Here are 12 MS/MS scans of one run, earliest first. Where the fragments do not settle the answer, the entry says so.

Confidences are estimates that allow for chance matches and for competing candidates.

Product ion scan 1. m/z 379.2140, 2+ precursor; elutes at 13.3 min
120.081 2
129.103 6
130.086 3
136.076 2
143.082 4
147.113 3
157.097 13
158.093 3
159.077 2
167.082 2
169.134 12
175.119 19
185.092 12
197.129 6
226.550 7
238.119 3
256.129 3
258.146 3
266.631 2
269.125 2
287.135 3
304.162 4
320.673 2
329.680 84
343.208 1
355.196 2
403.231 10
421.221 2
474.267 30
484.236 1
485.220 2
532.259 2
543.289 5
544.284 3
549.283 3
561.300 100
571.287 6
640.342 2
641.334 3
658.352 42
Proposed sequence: VPSAVER - secure
Mods: none
Intensity explained: 87%
Bond coverage: 6 of 6
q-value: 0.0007
Assigned peaks: y5+ 561.300 | y6++ 329.680 | y6+ 658.352 | y4+ 474.267 | y1+ 175.119 | int PS-CO 157.097 | a2+ 169.134 | int PS 185.092 | y3+ 403.231 | b2+ 197.129 | y5-H2O+ 543.289 | y2+ 304.162 | int PSA 256.129 | int PSA-H2O 238.119 | int SAV 258.146 | y2-NH3+ 287.135 | y1-NH3+ 158.093 | int PS-H2O 167.082 | y6-H2O+ 640.342 | b4+ 355.196 | y6-H2O++ 320.673 | int SA 159.077

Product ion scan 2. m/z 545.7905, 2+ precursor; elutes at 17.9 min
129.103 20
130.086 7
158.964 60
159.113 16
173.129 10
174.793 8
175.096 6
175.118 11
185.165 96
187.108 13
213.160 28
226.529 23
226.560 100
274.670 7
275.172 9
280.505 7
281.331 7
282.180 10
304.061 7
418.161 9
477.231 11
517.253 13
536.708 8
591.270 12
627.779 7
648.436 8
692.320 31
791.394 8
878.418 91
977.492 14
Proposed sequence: IVSVTNSDAGK - secure
Mods: none
Intensity explained: 55%
Bond coverage: 7 of 10
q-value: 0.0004
Assigned peaks: a2+ 185.165 | y9+ 878.418 | y7+ 692.320 | b2+ 213.160 | y1-H2O+ 129.103 | y10+ 977.492 | y2-NH3+ 187.108 | y6+ 591.270 | y5+ 477.231 | b3-H2O+ 282.180 | y3+ 275.172 | int TNSD 418.161 | y8+ 791.394 | y1-NH3+ 130.086

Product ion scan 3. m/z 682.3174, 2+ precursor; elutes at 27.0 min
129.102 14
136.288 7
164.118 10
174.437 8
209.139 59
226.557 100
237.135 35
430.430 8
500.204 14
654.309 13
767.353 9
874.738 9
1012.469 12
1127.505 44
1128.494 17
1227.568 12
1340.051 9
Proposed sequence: HVDTAWGYGTEK - probable
Mods: none
Intensity explained: 49%
Bond coverage: 4 of 11
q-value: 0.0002
Assigned peaks: a2+ 209.139 | y10+ 1127.505 | b2+ 237.135 | y1-H2O+ 129.102 | y6+ 654.309 | y9+ 1012.469 | b7+ 767.353

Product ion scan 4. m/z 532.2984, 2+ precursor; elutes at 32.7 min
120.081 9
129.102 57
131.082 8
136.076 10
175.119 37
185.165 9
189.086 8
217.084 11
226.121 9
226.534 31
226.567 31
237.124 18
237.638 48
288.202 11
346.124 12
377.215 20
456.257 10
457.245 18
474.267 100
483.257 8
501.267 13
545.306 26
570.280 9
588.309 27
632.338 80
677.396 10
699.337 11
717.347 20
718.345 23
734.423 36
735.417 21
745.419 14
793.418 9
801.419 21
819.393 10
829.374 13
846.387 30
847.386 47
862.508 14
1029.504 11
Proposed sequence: SNKGFLELR - probable
Mods: none
Intensity explained: 13%
Bond coverage: 5 of 8
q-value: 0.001
Assigned peaks: y1+ 175.119 | y6+ 734.423 | y7+ 862.508 | y2+ 288.202 | y5+ 677.396 | F immonium 120.081

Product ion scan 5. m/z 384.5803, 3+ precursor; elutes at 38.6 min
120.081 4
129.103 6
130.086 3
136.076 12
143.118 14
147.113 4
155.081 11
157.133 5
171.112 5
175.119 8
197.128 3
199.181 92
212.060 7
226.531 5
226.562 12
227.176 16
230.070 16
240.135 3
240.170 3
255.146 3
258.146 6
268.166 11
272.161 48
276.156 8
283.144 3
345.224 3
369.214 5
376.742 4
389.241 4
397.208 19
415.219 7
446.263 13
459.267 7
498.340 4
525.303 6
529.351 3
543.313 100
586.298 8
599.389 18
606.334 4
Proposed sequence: KAVAINPLLGR - uncertain
Assigned peaks: y1+ 175.119 | y3+ 345.224

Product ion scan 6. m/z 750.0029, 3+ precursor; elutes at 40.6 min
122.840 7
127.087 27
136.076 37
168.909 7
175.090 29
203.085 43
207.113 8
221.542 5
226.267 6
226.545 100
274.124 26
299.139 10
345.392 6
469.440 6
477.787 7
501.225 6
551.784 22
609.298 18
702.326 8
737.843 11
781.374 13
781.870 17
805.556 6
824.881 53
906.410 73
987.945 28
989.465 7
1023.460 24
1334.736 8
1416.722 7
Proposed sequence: AMAYYSSAADDEITNRENAR - probable
Mods: none
Intensity explained: 59%
Bond coverage: 8 of 19
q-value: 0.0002
Assigned peaks: y16++ 906.410 | y15++ 824.881 | b2+ 203.085 | Y immonium 136.076 | a2+ 175.090 | y17++ 987.945 | b3+ 274.124 | y18++ 1023.460 | y9++ 551.784 | y10++ 609.298 | y13++ 737.843 | y12++ 702.326

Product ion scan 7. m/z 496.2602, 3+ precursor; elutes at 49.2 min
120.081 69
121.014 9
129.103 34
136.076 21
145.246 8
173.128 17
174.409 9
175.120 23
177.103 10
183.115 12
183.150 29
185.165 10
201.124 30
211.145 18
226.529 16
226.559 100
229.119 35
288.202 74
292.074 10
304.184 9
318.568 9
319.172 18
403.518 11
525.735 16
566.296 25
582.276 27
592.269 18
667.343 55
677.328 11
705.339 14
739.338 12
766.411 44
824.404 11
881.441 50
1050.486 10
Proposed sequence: IPLLSSHFASDGSR - secure
Mods: none
Intensity explained: 26%
Bond coverage: 7 of 13
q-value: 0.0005
Assigned peaks: F immonium 120.081 | a2+ 183.150 | y11++ 582.276 | y1+ 175.120 | y3+ 319.172 | y6+ 592.269 | b2+ 211.145 | y10++ 525.735 | y7+ 739.338

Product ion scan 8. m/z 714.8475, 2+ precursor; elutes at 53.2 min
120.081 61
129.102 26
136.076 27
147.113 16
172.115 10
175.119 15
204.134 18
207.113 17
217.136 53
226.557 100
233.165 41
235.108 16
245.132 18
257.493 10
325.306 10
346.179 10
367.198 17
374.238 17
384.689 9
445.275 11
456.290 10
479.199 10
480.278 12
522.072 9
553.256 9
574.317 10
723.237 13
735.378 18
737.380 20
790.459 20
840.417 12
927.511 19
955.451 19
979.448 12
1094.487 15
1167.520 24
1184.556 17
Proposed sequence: MLTQDSC[Carbamidomethyl]ILYGK - secure
Mods: carbamidomethylation on C7
Intensity explained: 36%
Bond coverage: 8 of 11
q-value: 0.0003
Assigned peaks: a2+ 217.136 | Y immonium 136.076 | y1-H2O+ 129.102 | y10-NH3+ 1167.520 | y8+ 955.451 | b2+ 245.132 | y2+ 204.134 | y10+ 1184.556 | y3+ 367.198 | y1+ 147.113 | y4+ 480.278 | y7+ 840.417 | b3+ 346.179

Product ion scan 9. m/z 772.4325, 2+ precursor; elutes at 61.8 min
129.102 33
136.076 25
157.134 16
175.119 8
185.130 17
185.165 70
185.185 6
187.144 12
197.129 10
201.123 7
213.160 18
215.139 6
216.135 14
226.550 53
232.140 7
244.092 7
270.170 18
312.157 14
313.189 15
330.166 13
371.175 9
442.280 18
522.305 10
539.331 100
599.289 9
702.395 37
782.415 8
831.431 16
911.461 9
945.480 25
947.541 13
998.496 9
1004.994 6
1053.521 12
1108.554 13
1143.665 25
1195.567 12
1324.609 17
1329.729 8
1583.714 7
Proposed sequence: ITDAPVTETAIATLK - probable
Mods: none
Intensity explained: 18%
Bond coverage: 4 of 14
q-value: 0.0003
Assigned peaks: y1-H2O+ 129.102 | y11+ 1143.665 | b3-H2O+ 312.157 | y9+ 947.541 | b3+ 330.166 | a2+ 187.144 | b2-H2O+ 197.129 | y13+ 1329.729 | b2+ 215.139
Probably co-isolated: LVPSKPLC[Carbamidomethyl]VESYNEYPPLGR, charge 3, m/z 773.40; its peaks: y1+ 175.119 | b2+ 213.160 | y2+ 232.140 | y4+ 442.280 | y5+ 539.331 | y6+ 702.395 | y7+ 831.431 | y8+ 945.480 | y10+ 1195.567 | y11+ 1324.609 | y13+ 1583.714

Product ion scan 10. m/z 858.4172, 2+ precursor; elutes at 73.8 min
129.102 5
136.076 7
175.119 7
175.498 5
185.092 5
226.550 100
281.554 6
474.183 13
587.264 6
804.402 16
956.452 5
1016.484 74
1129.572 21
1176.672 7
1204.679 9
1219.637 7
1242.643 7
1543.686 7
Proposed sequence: DTQELLPDAGQEMLR - probable
Mods: none
Intensity explained: 47%
Bond coverage: 5 of 14
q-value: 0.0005
Assigned peaks: y9+ 1016.484 | y10+ 1129.572 | y7+ 804.402 | b4+ 474.183 | y11+ 1242.643 | y1+ 175.119 | b5+ 587.264

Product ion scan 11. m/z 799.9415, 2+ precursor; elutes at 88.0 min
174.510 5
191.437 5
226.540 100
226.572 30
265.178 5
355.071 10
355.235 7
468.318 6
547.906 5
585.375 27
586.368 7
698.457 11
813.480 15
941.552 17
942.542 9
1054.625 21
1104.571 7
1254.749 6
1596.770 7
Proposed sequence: ENTSLLQDIPLSLR - probable
Mods: none
Intensity explained: 34%
Bond coverage: 6 of 13
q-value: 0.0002
Assigned peaks: y5+ 585.375 | y9+ 1054.625 | y8+ 941.552 | y7+ 813.480 | y6+ 698.457 | int LLQ 355.235 | y11+ 1254.749

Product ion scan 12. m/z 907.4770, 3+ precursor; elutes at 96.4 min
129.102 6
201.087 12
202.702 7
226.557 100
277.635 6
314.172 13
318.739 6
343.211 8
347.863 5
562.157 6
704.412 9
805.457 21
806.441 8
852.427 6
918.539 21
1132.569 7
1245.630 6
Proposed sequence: AELLDAVEFEKETNNVITFTIPAR - probable
Mods: none
Intensity explained: 37%
Bond coverage: 7 of 23
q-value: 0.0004
Assigned peaks: y8+ 918.539 | y7+ 805.457 | b3+ 314.172 | b2+ 201.087 | y6+ 704.412 | y3+ 343.211 | b11+ 1245.630

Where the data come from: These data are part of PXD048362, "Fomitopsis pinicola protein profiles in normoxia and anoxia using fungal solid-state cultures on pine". Sample species: Fomitopsis pinicola. Proteins were proteolysed with trypsin. Analysis was carried out on Orbitrap Exploris 480.